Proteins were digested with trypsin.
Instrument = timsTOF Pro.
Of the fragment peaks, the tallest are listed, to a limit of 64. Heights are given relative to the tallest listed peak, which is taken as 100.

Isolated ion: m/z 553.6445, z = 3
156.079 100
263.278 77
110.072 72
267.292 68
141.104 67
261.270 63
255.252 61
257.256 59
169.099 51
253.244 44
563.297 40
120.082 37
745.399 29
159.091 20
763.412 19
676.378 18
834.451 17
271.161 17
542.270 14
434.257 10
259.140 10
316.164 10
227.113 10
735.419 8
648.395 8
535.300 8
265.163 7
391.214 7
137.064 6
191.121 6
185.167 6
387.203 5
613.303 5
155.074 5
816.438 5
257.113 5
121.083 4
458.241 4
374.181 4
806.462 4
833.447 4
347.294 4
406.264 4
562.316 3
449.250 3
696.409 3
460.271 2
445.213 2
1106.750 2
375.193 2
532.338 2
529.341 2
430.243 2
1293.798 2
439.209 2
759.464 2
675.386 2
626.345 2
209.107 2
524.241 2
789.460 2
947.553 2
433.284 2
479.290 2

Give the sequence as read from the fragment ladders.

Precursor m/z 553.6445, charge 3+, neutral mass 1657.912 Da.

y-ion series, C-terminus onward, starting at 19.018 (water plus a proton):
y1 156.079: +137.061 = H
y2 227.113: +71.034 = A
y3 374.181: +147.068 = F
y4 445.213: +71.032 = A
y5 542.270: +97.057 = P
y6 613.303: +71.033 = A
What remains between the final y ion and the whole peptide (MH+)? 1045.62 = a gap, not read here

b ladder, starting at 1.007 for a proton, read from the N-terminus:
b1 434.257: +433.250 = E with the terminal +304.21
b2 563.297: +129.040 = E
b3 676.378: +113.081 = L/I
b4 763.412: +87.034 = S
b5 834.451: +71.039 = A

Between the cleavages of b 834.451 and y 613.303, by the precursor mass: 212.17 = possibly L/I + V (order not shown)

Sequence with mass gaps: (+304.21)-EELSA(212.17 Da)APAFAH. Any L could be I.

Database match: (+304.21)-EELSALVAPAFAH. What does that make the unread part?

212.17 Da is LV, whose residues add up to 212.152.
Peptide mass: 1657.900 Da (calculated).

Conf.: high
Identified fragments: 110.072 [Imm-H], 120.082 [Imm-F], 156.079 [y1], 227.113 [y2], 316.164 [int PAF], 374.181 [y3], 387.203 [int APAF], 406.264 [a1], 434.257 [b1], 445.213 [y4], 535.300 [a2], 542.270 [y5], 563.297 [b2], 613.303 [y6], 648.395 [a3], 676.378 [b3], 735.419 [a4], 745.399 [b4-H2O], 763.412 [b4], 816.438 [b5-H2O], 834.451 [b5]